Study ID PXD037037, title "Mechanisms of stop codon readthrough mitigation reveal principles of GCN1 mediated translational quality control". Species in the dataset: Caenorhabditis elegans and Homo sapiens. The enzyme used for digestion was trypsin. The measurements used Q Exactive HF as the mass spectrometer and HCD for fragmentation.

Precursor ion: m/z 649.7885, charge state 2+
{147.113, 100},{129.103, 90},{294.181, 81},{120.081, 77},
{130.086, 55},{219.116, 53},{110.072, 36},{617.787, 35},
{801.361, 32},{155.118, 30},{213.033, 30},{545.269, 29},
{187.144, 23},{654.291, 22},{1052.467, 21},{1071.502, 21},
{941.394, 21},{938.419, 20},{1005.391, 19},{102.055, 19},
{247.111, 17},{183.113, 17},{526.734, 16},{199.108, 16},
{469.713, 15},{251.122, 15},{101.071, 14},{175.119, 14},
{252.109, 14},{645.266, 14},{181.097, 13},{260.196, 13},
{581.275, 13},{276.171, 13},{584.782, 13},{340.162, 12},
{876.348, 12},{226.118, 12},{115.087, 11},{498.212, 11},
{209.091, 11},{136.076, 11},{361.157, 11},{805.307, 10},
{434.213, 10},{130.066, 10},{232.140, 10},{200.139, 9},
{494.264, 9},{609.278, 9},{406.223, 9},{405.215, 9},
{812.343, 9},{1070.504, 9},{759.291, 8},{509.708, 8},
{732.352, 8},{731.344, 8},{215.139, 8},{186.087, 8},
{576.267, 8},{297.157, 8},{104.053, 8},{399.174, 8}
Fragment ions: 147.113 y1+ +K, 294.181 y2+ +F, 494.264 y4+ +AE, 654.291 y5+ +C(cam), 801.361 y6+ +F, 938.419 y7+ +H, 469.713 y7++, 1052.467 y8+ +N, 526.734 y8++, 576.267 y9++ +V, 247.111 b2+ +M(ox)V, 361.157 b3+ +N, 498.212 b4+ +H, 805.307 b6+ +FC(cam), 876.348 b7+ +A, 1005.391 b8+ +E, 129.103 y1-H2O+, 130.086 y1-NH3+, 276.171 y2-H2O+, 405.215 y3-H2O+, 183.113 b2-CH4SO+, 297.157 b3-CH4SO+, 434.213 b4-CH4SO+, 941.394 b8-CH4SO+, 219.116 a2+, 617.787 precursor-CH4SO++, 252.109 internal NH, 102.055 E immonium, 104.053 M immonium, 110.072 H immonium, 120.081 F immonium
Putative peptide: M(ox)VNHFC(cam)AEFK, 0.99
Modified residues: oxidation on M1 and carbamidomethylation on C6
Formula: C57H83N15O16S2
Calculated monoisotopic mass: 1297.5584 Da
Explained intensity: 67%
Source protein: Heat shock protein hsp-1 (hsp-1, P09446)
Location: 238-247
Order not shown by the fragments: none